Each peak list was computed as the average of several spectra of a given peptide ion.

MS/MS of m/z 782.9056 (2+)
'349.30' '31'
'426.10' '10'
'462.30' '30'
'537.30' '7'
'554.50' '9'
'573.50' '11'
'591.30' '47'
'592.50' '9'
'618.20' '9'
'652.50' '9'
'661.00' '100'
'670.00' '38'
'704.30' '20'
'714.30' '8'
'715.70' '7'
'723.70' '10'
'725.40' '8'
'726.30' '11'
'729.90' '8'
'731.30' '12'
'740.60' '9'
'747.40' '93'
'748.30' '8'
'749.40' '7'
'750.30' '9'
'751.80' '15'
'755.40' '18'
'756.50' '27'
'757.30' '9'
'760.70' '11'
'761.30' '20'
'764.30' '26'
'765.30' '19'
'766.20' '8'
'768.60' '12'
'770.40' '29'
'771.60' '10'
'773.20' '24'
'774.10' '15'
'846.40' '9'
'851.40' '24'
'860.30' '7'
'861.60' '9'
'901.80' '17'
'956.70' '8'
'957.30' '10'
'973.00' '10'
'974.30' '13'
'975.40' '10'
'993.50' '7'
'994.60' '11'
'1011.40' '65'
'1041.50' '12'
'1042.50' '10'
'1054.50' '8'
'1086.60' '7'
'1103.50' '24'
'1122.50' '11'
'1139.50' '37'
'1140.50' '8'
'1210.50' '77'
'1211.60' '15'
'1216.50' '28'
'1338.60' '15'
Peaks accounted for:
y3: 349.30
y4: 462.30
y5: 591.30
y6: 704.30
y7: 851.40
y8: 1011.40
y9: 1139.50
y10: 1210.50
y11: 1338.60
y11^2: 670.00
y12^2: 726.30
b6: 714.30
b9: 1103.50
b10: 1216.50
y8-H2O: 993.50
y9-NH3: 1122.50
y11-H2O^2: 661.00
b5-NH3: 537.30
b9-NH3: 1086.60
b4 or y7^2: 426.10
y9 isotope: 1140.50
y10 isotope: 1211.60
Proposed peptide: LLQAQC(+57.02)FLELSDK
Estimated confidence: high, 99%
Mods: carbamidomethylation on C6; Chemical formula: C69H113N17O22S; Monoisotopic mass: 1563.7967 Da; Intensity explained: 51%; Protein: Uncharacterized protein C31A2.10 (SPAC31A2.10, Q09721); Protein's organism: Schizosaccharomyces pombe; Order not shown by the fragments: S11-K13

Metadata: Species of origin: Schizosaccharomyces pombe. Precursor fragmentation: CID. Fragments were measured at unit resolution, so match them within 0.5 m/z.